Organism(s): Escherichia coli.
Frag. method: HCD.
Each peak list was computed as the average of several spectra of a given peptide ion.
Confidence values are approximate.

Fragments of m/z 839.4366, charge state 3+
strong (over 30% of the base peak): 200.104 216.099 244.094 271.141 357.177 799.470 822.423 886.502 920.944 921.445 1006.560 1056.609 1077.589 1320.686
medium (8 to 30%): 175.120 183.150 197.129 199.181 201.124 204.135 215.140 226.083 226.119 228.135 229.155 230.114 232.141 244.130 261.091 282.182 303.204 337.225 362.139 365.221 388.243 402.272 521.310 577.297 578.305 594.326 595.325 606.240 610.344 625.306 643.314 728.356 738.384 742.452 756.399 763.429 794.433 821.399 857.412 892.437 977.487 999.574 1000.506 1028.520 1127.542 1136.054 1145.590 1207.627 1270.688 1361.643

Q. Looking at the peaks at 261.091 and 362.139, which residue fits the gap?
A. Spacing 101.048 -> threonine (T), residue mass 101.048.

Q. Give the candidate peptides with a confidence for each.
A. METPALIFDEVDVGISGPTAAVVGK (very high)

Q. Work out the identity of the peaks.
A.
204.135 → y_2+
303.204 → y_3+
402.272 → y_4+
742.452 → y_8+
799.470 → y_9+
886.502 → y_10+
1056.609 → y_12+
261.091 → b_2+
362.139 → b_3+
643.314 → b_6+
756.399 → b_7+
1361.643 → b_12+
625.306 → b_6-H2O+
738.384 → b_7-H2O+
226.119 → internal-TAA-H2O
244.130 → internal-TAA
282.182 → internal-PAL

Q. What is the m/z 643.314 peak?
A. The peak at m/z 643.314 is assigned to b_6+, which represents the first 6 residues (METPAL), charge 1+.

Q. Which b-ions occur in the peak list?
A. b2, b3, b6, b7 and b12.